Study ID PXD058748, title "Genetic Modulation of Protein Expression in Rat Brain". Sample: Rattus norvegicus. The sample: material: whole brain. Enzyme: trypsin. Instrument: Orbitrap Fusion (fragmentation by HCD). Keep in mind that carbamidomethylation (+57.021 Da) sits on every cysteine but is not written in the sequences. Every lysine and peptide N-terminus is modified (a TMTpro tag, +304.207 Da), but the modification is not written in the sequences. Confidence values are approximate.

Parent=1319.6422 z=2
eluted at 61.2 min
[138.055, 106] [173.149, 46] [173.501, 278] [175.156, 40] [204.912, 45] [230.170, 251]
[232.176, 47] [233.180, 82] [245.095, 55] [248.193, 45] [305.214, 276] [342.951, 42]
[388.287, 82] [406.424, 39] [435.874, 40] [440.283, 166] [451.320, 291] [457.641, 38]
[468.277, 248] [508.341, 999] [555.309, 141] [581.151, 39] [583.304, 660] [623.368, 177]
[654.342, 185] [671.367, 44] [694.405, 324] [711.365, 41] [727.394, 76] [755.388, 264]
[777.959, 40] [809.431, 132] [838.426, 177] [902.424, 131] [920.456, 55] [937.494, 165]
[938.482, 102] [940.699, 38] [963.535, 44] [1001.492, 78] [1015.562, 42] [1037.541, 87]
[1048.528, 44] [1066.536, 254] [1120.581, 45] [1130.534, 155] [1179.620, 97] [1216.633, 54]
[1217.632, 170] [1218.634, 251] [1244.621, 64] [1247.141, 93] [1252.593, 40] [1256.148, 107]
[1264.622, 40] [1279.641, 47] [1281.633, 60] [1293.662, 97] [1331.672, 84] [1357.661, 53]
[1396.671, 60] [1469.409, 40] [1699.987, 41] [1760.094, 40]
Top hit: YDATM(ox)VEINPM(ox)VEDADGK, high
Modified residues: oxidation on M5 and oxidation on M11
Formula: C100[13C]14H182N22[15N]4O40S2
Monoisotopic mass: 2637.2799 Da
Precursor error: -3.8 ppm
Matched intensity: 74%
Bond coverage: 15 of 17
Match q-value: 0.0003
Residues whose order the peaks leave open: I8-N9, P10-M11
Assigned peaks:
[138.055, 106][?] [173.149, 46][?] [173.501, 278][?] [175.156, 40][?] [204.912, 45][?] [230.170, 251][?]
[232.176, 47][?] [233.180, 82][?] [245.095, 55][internal PM(ox)] [248.193, 45][?] [305.214, 276][tag ion] [342.951, 42][?]
[388.287, 82][?] [406.424, 39][?] [435.874, 40][?] [440.283, 166][a1] [451.320, 291][y1] [457.641, 38][?]
[468.277, 248][b1] [508.341, 999][y2] [555.309, 141][a2] [581.151, 39][?] [583.304, 660][b2] [623.368, 177][y3]
[654.342, 185][b3] [671.367, 44][?] [694.405, 324][y4] [711.365, 41][?] [727.394, 76][a4] [755.388, 264][b4]
[777.959, 40][?] [809.431, 132][y5] [838.426, 177][b5-CH4SO] [902.424, 131][b5] [920.456, 55][y6-H2O] [937.494, 165][b6-CH4SO]
[938.482, 102][y6] [940.699, 38][?] [963.535, 44][?] [1001.492, 78][b6] [1015.562, 42][?] [1037.541, 87][y7]
[1048.528, 44][?] [1066.536, 254][b7-CH4SO] [1120.581, 45][y8-CH4SO] [1130.534, 155][b7] [1179.620, 97][b8-CH4SO] [1216.633, 54][?]
[1217.632, 170][y9-CH4SO] [1218.634, 251][y9-CH4SO iso1] [1244.621, 64][?] [1247.141, 93][?] [1252.593, 40][?] [1256.148, 107][?]
[1264.622, 40][?] [1279.641, 47][?] [1281.633, 60][y9] [1293.662, 97][b9-CH4SO] [1331.672, 84][y10-CH4SO] [1357.661, 53][b9]
[1396.671, 60][?] [1469.409, 40][?] [1699.987, 41][?] [1760.094, 40][?]